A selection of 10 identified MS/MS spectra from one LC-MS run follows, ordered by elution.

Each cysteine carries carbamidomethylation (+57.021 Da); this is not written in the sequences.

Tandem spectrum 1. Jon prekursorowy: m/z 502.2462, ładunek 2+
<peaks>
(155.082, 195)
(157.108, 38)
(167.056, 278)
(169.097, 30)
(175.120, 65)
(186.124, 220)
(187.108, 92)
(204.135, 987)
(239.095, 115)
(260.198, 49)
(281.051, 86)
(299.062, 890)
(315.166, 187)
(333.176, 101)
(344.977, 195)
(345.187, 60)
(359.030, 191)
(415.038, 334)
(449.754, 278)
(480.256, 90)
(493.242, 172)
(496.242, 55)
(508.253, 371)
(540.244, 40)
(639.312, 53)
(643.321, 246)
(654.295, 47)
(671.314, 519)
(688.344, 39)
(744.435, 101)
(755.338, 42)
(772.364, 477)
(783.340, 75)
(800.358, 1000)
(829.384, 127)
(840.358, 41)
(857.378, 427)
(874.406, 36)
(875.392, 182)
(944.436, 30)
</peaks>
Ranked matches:
1. RSTYYEGK, 99%
Error: +0.8 ppm; Bonds covered: 5 of 7; From protein: Probable 6-oxopurine nucleoside phosphorylase (aq_568, O66839); Organism: Aquifex aeolicus; Precursor neutral mass: 1002.478 Da
Peaks accounted for:
| m/z | ion |
|---|---|
| 204.14 | y2 |
| 333.18 | y3 |
| 496.24 | y4 |
| 345.19 | b3 |
| 508.25 | b4 |
| 671.31 | b5 |
| 800.36 | b6 |
| 857.38 | b7 |
| 186.12 | y2-H2O |
| 187.11 | y2-NH3 |
| 315.17 | y3-H2O |
| 654.30 | b5-NH3 |
| 783.34 | b6-NH3 |
| 840.36 | b7-NH3 |
| 480.26 | a4 |
| 643.32 | a5 |
| 772.36 | a6 |
| 829.38 | a7 |
| 493.24 | p-H2O 2+ |

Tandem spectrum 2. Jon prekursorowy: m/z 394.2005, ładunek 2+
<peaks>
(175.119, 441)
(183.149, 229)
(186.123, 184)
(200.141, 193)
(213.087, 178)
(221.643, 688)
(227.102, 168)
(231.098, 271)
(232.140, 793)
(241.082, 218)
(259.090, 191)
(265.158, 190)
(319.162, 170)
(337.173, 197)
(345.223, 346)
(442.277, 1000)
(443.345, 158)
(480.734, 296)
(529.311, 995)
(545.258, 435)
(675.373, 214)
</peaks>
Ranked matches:
1. EESPIGR, 99%
Error: -0.9 ppm; Bonds covered: 5 of 6; From protein: Fumarate hydratase (Fumarase) (fumB, O67654); Organism: Aquifex aeolicus; Precursor neutral mass: 786.386 Da
Peaks accounted for:
| m/z | ion |
|---|---|
| 175.12 | y1 |
| 232.14 | y2 |
| 345.22 | y3 |
| 442.28 | y4 |
| 221.64 | y4 2+ |
| 529.31 | y5 |
| 265.16 | y5 2+ |
| 259.09 | b2 |
| 241.08 | b2-H2O |
| 231.10 | a2 |

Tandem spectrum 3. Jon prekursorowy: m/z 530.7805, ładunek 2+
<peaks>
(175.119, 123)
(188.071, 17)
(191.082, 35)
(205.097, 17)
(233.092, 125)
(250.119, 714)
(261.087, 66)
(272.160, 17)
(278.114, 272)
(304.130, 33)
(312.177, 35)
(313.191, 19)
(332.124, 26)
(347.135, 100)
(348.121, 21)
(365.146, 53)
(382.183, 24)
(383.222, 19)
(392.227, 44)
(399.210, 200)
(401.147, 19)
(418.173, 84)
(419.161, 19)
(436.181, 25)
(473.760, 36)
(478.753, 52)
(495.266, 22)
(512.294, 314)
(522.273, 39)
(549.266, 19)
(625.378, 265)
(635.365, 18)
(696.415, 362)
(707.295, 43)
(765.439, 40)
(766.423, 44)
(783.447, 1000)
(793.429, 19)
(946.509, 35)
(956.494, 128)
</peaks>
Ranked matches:
1. NYSAIISHR, 99%
Error: +0.3 ppm; Bonds covered: 8 of 8; From protein: Enolase (eno, O66778); Organism: Aquifex aeolicus; Precursor neutral mass: 1059.546 Da
Peaks accounted for:
| m/z | ion |
|---|---|
| 175.12 | y1 |
| 312.18 | y2 |
| 399.21 | y3 |
| 512.29 | y4 |
| 625.38 | y5 |
| 313.19 | y5 2+ |
| 696.42 | y6 |
| 783.45 | y7 |
| 392.23 | y7 2+ |
| 946.51 | y8 |
| 473.76 | y8 2+ |
| 278.11 | b2 |
| 365.15 | b3 |
| 436.18 | b4 |
| 549.27 | b5 |
| 382.18 | y3-NH3 |
| 495.27 | y4-NH3 |
| 765.44 | y7-H2O |
| 766.42 | y7-NH3 |
| 383.22 | y7-H2O 2+ |
| 261.09 | b2-NH3 |
| 347.14 | b3-H2O |
| 348.12 | b3-NH3 |
| 418.17 | b4-H2O |
| 250.12 | a2 |
| 522.27 | p-NH3 2+ |
| 272.16 | SAI internal |

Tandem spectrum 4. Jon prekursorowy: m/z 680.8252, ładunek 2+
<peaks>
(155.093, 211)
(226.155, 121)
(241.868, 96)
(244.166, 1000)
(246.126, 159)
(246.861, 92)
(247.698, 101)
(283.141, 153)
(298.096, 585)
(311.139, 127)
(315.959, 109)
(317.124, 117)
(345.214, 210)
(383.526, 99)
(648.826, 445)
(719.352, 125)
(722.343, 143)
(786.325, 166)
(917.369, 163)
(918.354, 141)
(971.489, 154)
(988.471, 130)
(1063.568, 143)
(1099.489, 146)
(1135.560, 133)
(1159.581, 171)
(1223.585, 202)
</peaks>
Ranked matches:
1. HCIEM(ox)VMVTPK, 90%
2. HCIEMVM(ox)VTPK, 10%
The doubt is over which residue is modified.
Error: +0.7 ppm; Bonds covered: 6 of 10; From protein: Ferredoxin oxidoreductase 2 subunit ForD (forD2, O67232); Organism: Aquifex aeolicus; Precursor neutral mass: 1359.636 Da
Peaks accounted for for the leading candidate:
| m/z | ion |
|---|---|
| 244.17 | y2 |
| 345.21 | y3 |
| 1223.59 | y10 |
| 298.10 | b2 |
| 786.33 | b6 |
| 917.37 | b7 |
| 226.16 | y2-H2O |
| 1159.58 | y10-CH4SO |
| 648.83 | p-CH4SO 2+ |

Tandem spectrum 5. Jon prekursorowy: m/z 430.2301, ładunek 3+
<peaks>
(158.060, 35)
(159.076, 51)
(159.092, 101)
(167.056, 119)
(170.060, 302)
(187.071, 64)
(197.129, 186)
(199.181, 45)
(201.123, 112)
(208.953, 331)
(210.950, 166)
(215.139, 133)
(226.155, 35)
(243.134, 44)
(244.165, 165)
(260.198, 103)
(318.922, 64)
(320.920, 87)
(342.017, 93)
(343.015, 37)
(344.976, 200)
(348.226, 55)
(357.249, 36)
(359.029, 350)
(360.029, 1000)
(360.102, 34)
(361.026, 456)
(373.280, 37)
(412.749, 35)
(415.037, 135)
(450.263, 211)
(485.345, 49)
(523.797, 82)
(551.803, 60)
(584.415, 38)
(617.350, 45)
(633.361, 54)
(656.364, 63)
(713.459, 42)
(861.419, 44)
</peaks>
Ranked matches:
1. WKLEDDEIIK, 90%
Error: -2.0 ppm; Bonds covered: 5 of 9; From protein: Type 2 topoisomerase subunit A (gyrA, O67108); Organism: Aquifex aeolicus; Precursor neutral mass: 1287.668 Da
Peaks accounted for:
| m/z | ion |
|---|---|
| 260.20 | y2 |
| 373.28 | y3 |
| 617.35 | y5 |
| 861.42 | y7 |
| 551.80 | y9 2+ |
| 159.09 | imm W |
Another precursor seems to contribute: ELFGEEVKIPK, charge 3, m/z 430.24; its peaks: b2 243.13, y2 244.17, y3 357.25, y4 485.35, y5 584.42, y6 713.46

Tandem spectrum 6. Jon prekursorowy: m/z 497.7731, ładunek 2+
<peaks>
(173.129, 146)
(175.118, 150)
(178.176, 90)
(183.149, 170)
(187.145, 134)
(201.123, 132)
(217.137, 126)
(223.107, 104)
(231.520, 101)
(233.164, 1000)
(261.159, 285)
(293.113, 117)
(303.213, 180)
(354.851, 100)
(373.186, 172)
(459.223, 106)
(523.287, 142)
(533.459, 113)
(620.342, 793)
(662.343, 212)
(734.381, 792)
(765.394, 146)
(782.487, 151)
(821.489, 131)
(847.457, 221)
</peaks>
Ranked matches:
1. FLNPFQTK, 98%
Error: +3.3 ppm; Bonds covered: 3 of 7; From protein: Uncharacterized protein aq_209 (aq_209, O66585); Organism: Aquifex aeolicus; Precursor neutral mass: 993.532 Da
Peaks accounted for:
| m/z | ion |
|---|---|
| 523.29 | y4 |
| 620.34 | y5 |
| 734.38 | y6 |
| 261.16 | b2 |
| 233.16 | a2 |
| 373.19 | PFQ internal |

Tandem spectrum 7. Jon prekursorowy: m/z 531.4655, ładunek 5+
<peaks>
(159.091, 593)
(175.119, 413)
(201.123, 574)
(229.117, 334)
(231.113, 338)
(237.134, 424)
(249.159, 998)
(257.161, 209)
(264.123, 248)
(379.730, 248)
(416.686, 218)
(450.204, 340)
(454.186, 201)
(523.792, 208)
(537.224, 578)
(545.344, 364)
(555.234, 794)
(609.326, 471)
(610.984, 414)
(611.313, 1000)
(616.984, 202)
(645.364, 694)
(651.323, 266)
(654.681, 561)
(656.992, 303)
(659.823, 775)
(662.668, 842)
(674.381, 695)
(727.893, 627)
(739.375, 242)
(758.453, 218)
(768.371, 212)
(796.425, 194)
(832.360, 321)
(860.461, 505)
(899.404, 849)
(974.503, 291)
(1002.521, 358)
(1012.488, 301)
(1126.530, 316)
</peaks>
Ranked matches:
1. VHGCTLCGERPALDLNWEELRK, 90%
Error: +0.4 ppm; Bonds covered: 9 of 21; From protein: GGDEF domain-containing protein (aq_387, O66708); Organism: Aquifex aeolicus; Precursor neutral mass: 2652.291 Da
Peaks accounted for:
| m/z | ion |
|---|---|
| 545.34 | y4 |
| 674.38 | y5 |
| 860.46 | y6 |
| 974.50 | y7 |
| 609.33 | y15 3+ |
| 662.67 | y16 3+ |
| 237.13 | b2 |
| 454.19 | b4 |
| 555.23 | b5 |
| 537.22 | b5-H2O |
| 159.09 | imm W |
Another precursor seems to contribute: YLQEHPELIDEIDQKVR, charge 4, m/z 532.03; its peaks: y1 175.12, y5 645.36, y6 758.45, b6 768.37, y8 1002.52

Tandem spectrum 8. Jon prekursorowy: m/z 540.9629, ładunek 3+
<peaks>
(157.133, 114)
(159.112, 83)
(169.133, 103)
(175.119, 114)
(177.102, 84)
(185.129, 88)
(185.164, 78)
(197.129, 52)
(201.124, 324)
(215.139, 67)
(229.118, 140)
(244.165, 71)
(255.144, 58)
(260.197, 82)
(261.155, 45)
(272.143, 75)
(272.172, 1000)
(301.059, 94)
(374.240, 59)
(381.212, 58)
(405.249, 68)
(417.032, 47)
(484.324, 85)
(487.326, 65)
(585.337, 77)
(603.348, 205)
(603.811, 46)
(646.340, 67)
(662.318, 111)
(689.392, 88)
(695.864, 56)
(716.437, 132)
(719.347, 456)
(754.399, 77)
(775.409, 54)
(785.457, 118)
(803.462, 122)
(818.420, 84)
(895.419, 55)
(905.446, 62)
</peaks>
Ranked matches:
1. KYLPTLSVGFQDPR, 99%
Error: -0.2 ppm; Bonds covered: 8 of 13; From protein: Polyamine aminopropyltransferase 1 (speE1, O66473); Organism: Aquifex aeolicus; Precursor neutral mass: 1619.867 Da
Peaks accounted for:
| m/z | ion |
|---|---|
| 175.12 | y1 |
| 272.17 | y2 |
| 662.32 | y5 |
| 719.35 | y6 |
| 818.42 | y7 |
| 905.45 | y8 |
| 405.25 | b3 |
| 603.35 | b5 |
| 716.44 | b6 |
| 803.46 | b7 |
| 255.14 | y2-NH3 |
| 585.34 | b5-H2O |
| 785.46 | b7-H2O |
| 197.13 | TL-H2O internal |
| 201.12 | LS internal |
| 215.14 | TL internal |

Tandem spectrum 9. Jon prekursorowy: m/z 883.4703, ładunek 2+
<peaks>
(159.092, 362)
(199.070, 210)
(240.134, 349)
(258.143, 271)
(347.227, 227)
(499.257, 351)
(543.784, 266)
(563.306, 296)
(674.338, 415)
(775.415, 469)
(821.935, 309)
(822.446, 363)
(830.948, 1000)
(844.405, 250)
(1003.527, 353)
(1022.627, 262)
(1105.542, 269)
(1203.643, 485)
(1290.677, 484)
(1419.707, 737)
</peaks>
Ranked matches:
1. RGAVDIYLDTVSEKLS, 90%
Error: +0.2 ppm; Bonds covered: 7 of 15; From protein: Alanine--glyoxylate aminotransferase family protein (aq_1593, O67530); Organism: Aquifex aeolicus; Precursor neutral mass: 1764.926 Da
Peaks accounted for:
| m/z | ion |
|---|---|
| 347.23 | y3 |
| 563.31 | y5 |
| 499.26 | b5 |
| 775.42 | b7 |
| 1003.53 | b9 |
| 1203.64 | b11 |
| 1290.68 | b12 |
| 1419.71 | b13 |
| 830.95 | b15 2+ |
| 543.78 | b10-H2O 2+ |
| 821.94 | b15-H2O 2+ |
| 822.45 | b15-NH3 2+ |
| 240.13 | EK-H2O internal |
| 258.14 | EK internal |

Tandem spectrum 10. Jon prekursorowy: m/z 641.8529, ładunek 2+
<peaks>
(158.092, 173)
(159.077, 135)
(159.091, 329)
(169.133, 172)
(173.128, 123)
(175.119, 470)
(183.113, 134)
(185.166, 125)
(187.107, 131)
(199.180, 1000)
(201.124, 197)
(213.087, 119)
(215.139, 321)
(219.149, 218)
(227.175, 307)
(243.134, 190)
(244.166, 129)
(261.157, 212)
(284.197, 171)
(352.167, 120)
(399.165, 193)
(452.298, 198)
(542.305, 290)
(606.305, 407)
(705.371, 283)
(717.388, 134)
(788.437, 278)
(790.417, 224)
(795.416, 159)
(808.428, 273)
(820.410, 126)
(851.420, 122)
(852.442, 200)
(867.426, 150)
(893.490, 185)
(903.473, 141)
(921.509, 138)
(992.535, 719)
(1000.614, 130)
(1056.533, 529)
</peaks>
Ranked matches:
1. LIGFFVGQVM(ox)R, 99%
Error: +0.7 ppm; Bonds covered: 6 of 10; From protein: Aspartyl/glutamyl-tRNA(Asn/Gln) amidotransferase subunit B (gatB, O66766); Organism: Aquifex aeolicus; Precursor neutral mass: 1281.691 Da
Peaks accounted for:
| m/z | ion |
|---|---|
| 175.12 | y1 |
| 606.31 | y5 |
| 705.37 | y6 |
| 852.44 | y7 |
| 1056.53 | y9 |
| 227.18 | b2 |
| 284.20 | b3 |
| 158.09 | y1-NH3 |
| 542.31 | y5-CH4SO |
| 788.44 | y7-CH4SO |
| 992.54 | y9-CH4SO |
| 199.18 | a2 |
| 352.17 | GFF internal |

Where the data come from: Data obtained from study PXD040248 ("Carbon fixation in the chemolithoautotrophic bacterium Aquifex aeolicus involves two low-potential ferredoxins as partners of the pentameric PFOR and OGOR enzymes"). The sample under study is from Aquifex aeolicus. Sample conditions: strain: VF5; material: cells; medium: SME mineral medium with H2/CO2 and thiosulfate; time: late exponential phase; extract: soluble fraction. The sample was digested using trypsin. Acquisition details: instrument Q Exactive, fragmentation HCD.